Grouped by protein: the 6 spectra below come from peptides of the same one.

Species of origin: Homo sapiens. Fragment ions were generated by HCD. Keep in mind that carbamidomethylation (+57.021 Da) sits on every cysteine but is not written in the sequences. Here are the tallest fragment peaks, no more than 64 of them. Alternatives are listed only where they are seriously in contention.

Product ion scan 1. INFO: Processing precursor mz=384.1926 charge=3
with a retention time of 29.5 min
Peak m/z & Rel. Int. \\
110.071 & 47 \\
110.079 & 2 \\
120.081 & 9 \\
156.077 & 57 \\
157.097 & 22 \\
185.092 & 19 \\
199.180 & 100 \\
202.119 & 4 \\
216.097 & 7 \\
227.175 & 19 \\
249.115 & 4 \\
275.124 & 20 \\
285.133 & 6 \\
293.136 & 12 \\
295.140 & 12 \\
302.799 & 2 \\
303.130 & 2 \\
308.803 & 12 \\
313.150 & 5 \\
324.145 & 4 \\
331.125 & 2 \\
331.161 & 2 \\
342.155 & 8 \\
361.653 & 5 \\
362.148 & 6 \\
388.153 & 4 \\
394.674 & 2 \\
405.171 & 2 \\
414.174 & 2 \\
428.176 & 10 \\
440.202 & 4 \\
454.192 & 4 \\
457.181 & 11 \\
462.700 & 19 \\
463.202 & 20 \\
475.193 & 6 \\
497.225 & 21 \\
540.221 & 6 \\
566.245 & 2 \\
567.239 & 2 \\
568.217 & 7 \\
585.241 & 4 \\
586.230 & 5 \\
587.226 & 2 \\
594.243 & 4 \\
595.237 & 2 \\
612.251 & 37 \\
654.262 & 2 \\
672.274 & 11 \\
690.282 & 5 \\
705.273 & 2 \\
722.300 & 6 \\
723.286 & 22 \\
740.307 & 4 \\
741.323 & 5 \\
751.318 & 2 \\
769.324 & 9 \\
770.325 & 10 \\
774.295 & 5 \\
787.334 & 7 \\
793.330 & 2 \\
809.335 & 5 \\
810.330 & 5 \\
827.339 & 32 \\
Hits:
1. LLPSQN(+0.98)GFHH (99%)
Peak labels: y1 (156.077), y2 (293.136), y3 (440.202), y4 (497.225), y4^2+ (249.115), y5 (612.251), y6 (740.307), y7 (827.339), y7^2+ (414.174), y8^2+ (462.700), y8^3+ (308.803), b2 (227.175), y2-18 (275.124), y6-17 (723.286), y6-17^2+ (362.148), y7-18 (809.335), y7-18^2+ (405.171), y8-17^2+ (454.192), a2 (199.180), int PS-28 (157.097), int PS (185.092), int SQ (216.097), int FH (285.133), int PSQ-18 (295.140), int PSQ (313.150), int SQN(+0.98) (331.125), int GFH (342.155), int PSQN(+0.98) (428.176), int N(+0.98)GFH (457.181), immonium H (110.071), immonium F (120.081), y8^2+ 13C (463.202)

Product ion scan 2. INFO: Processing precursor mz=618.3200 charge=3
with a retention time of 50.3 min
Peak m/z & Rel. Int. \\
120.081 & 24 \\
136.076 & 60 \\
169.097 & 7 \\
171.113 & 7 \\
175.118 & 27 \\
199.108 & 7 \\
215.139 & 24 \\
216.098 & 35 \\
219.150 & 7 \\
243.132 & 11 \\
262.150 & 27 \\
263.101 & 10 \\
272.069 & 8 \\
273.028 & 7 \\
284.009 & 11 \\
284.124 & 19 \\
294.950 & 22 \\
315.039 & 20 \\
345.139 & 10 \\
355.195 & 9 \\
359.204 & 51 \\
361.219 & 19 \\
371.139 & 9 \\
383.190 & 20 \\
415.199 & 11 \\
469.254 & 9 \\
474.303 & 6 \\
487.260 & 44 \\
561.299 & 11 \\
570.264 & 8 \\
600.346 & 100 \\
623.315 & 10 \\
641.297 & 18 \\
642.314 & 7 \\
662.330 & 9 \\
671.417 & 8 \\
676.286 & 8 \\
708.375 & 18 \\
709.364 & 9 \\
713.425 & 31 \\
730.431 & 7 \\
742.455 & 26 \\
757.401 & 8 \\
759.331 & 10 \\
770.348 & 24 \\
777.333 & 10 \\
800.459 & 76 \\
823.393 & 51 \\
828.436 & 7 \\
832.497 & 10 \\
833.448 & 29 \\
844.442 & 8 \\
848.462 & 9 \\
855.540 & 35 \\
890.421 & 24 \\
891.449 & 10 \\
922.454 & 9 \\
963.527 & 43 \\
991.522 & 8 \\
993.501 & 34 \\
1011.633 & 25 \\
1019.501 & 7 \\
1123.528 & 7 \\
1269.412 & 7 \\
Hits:
1. SQEPAYTLYSLIQPSR (99%)
Peak labels: y1 (175.118), y2 (262.150), y3 (359.204), y4 (487.260), y5 (600.346), y6 (713.425), y7 (800.459), y8 (963.527), b2 (216.098), b3 (345.139), b6 (676.286), b7 (777.333), b8 (890.421), y4-18 (469.254), b7-18 (759.331), int PA (169.097), int TL (215.139), immonium Y (136.076)

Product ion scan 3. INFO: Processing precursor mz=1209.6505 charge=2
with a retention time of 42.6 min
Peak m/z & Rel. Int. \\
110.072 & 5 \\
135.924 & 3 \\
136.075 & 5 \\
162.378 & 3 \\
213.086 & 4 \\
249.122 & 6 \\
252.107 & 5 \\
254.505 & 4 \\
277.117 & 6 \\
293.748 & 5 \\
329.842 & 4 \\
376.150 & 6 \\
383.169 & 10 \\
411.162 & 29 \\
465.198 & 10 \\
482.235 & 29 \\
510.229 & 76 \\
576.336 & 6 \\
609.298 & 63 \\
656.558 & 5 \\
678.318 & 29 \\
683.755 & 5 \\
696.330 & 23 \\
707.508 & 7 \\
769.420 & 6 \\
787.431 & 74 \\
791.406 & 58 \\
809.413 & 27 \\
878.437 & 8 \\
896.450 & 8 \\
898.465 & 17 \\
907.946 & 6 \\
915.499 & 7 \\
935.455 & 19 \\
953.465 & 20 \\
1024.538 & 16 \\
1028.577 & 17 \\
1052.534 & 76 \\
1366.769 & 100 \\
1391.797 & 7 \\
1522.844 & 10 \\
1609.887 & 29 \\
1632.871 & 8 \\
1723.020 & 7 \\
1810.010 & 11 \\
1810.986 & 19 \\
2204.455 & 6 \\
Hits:
1. SADHVVSISGVPLQLQPNSIQTK (99%)
Peak labels: y5 (576.336), y7 (787.431), y9 (1028.577), y12 (1366.769), y14 (1522.844), y15 (1609.887), y17 (1810.010), b4 (411.162), b5 (510.229), b6 (609.298), b7 (696.330), b8 (809.413), b9 (896.450), b10 (953.465), b11 (1052.534), y7-18 (769.420), y8-17 (898.465), b7-18 (678.318), b8-18 (791.406), b9-18 (878.437), b10-18 (935.455), a4 (383.169), a5 (482.235), a11 (1024.538), immonium H (110.072)

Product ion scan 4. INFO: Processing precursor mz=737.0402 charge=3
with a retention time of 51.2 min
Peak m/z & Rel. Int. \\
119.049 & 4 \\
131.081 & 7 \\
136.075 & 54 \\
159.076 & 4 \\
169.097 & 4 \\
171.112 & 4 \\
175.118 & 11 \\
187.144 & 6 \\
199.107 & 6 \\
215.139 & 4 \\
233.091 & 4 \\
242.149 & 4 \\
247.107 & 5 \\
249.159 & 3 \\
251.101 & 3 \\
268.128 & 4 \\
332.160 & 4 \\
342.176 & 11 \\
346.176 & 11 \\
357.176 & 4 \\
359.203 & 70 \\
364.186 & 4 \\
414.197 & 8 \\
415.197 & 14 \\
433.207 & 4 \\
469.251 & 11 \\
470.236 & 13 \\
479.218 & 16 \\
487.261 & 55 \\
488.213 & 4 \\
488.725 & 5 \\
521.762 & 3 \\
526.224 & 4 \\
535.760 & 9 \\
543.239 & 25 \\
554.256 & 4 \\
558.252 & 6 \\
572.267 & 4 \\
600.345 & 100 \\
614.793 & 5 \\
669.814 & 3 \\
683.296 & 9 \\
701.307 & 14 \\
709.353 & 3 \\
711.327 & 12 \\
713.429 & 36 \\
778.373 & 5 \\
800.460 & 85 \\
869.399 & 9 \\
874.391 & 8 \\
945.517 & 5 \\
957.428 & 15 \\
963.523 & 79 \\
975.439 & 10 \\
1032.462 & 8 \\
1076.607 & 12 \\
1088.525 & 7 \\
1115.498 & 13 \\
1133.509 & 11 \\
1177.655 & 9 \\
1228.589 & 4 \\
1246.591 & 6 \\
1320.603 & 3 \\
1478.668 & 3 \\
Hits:
1. SAPTSQEPAYTLYSLIQPSR (99%)
Peak labels: y1 (175.118), y3 (359.203), y4 (487.261), y5 (600.345), y6 (713.429), y7 (800.460), y8 (963.523), y9 (1076.607), y10 (1177.655), b2 (159.076), b4 (357.176), b6 (572.267), b7 (701.307), b9 (869.399), b10 (1032.462), b11 (1133.509), b12 (1246.591), y3-17 (342.176), y4-18 (469.251), y4-17 (470.236), y8-18 (945.517), b6-18 (554.256), b7-18 (683.296), b11-18 (1115.498), b12-18 (1228.589), b14-18 (1478.668), a2 (131.081), int AP (169.097), int PT-28 (171.112), int TL-28 (187.144), int PT (199.107), int TL (215.139), int YS-18 (233.091), int IQ (242.149), int YS (251.101), int PAY (332.160), int LYS-18 (346.176), int LYS (364.186), int PTSQ (414.197), int PAYT (433.207), int PTSQE (543.239), int PAYTLY (709.353), immonium Y (136.075)

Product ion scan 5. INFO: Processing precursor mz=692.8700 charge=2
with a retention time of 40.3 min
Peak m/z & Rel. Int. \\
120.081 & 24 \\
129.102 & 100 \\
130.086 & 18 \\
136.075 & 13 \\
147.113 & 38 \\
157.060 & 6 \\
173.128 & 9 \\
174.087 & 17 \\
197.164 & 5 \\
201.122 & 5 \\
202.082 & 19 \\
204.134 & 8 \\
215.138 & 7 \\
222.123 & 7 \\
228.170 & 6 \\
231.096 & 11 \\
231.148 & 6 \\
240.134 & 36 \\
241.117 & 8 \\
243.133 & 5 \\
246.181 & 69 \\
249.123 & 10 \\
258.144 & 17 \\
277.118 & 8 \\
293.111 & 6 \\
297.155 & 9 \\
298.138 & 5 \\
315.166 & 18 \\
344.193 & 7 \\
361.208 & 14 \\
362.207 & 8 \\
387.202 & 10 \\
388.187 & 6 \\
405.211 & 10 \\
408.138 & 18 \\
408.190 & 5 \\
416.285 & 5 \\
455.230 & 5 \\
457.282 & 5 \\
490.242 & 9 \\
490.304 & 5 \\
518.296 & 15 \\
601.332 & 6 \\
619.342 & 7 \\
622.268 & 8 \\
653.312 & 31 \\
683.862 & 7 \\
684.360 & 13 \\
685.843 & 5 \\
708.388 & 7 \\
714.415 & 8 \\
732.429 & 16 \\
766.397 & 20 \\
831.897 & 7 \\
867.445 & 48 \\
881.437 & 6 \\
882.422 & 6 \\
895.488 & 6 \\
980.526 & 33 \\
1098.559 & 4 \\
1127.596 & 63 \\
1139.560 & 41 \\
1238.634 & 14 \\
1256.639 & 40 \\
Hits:
1. KEFLTIYEDVK (99%)
Peak labels: y1 (147.113), y2 (246.181), y3 (361.208), y5 (653.312), y6 (766.397), y7 (867.445), y8 (980.526), y9 (1127.596), y10 (1256.639), b2 (258.144), b3 (405.211), b4 (518.296), b5 (619.342), b6 (732.429), b7 (895.488), b9 (1139.560), b10 (1238.634), y1-18 (129.102), y1-17 (130.086), y2-18 (228.170), b2-18 (240.134), b2-17 (241.117), b3-18 (387.202), b3-17 (388.187), b5-18 (601.332), b6-18 (714.415), a4 (490.304), prec-18^2+ (683.862), prec-17^2+ (684.360), int LT (215.138), int EF-28 (249.123), int EF (277.118), int YE (293.111), int FLT-18 (344.193), int FLT (362.207), int YED (408.138), immonium F (120.081), immonium Y (136.075)

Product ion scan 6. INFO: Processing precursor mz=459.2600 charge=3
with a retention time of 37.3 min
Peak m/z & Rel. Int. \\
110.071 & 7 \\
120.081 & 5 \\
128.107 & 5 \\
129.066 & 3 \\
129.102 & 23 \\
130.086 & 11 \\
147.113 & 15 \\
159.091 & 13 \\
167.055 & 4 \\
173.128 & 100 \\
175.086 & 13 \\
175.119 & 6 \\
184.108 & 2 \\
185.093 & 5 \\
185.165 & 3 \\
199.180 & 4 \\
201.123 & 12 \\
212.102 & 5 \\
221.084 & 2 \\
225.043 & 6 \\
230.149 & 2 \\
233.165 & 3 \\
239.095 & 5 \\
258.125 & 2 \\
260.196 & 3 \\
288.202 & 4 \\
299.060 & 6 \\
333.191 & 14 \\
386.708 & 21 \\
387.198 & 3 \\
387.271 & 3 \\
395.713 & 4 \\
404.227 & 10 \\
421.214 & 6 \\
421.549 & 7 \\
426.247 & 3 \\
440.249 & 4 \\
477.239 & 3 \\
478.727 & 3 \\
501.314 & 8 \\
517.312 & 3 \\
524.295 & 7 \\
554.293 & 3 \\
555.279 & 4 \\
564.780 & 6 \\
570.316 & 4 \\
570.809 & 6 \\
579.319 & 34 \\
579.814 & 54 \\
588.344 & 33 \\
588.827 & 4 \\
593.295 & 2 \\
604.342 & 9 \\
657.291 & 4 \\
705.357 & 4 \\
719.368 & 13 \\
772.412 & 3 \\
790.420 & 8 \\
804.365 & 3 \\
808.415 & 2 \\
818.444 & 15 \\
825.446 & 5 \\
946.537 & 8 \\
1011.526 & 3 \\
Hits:
1. SIQTKVDSIAWK (90%)
Peak labels: y1 (147.113), y2 (333.191), y3 (404.227), y4 (517.312), y5 (604.342), y6 (719.368), y7 (818.444), y8 (946.537), y9^2+ (524.295), b2 (201.123), b7 (772.412), b7^2+ (386.708), y1-18 (129.102), y1-17 (130.086), y3-17 (387.198), y10-18^2+ (579.319), y10-17^2+ (579.814), a2 (173.128), int TK (230.149), int AW (258.125), immonium W (159.091)

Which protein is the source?
Natural killer cell receptor 2B4 (CD244, Q9BZW8).

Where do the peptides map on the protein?
SADHVVSISGVPLQLQPNSIQTK (25-47), SIQTKVDSIAWK (43-54), LLPSQNGFHH (56-65), KEFLTIYEDVK (265-275), SAPTSQEPAYTLYSLIQPSR (305-324), SQEPAYTLYSLIQPSR (309-324).

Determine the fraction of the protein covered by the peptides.
Together they cover 71 out of 370 residues (19%).